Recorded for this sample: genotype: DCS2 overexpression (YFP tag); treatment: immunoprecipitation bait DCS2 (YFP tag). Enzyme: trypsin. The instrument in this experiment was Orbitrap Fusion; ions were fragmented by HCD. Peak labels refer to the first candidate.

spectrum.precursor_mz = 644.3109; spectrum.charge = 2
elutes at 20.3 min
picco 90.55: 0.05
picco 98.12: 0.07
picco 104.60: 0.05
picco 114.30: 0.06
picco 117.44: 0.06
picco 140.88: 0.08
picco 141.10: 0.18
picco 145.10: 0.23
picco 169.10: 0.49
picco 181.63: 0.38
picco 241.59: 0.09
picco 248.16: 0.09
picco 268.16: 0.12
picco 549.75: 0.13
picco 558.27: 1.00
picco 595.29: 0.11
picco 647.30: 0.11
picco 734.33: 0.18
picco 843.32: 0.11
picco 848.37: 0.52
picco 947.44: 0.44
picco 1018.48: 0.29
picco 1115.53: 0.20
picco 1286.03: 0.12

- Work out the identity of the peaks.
  647.30 (y6), 734.33 (y7 +S), 848.37 (y8 +N), 947.44 (y9 +V), 1018.48 (y10 +A), 1115.53 (y11 +P), 558.27 (y11^2+), 549.75 (y11-NH3^2+), 145.10 (a2), 141.10 (int. AP-CO), 169.10 (int. AP)

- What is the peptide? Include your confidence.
  TAPAVNSAENADK
Estimated confidence: 99%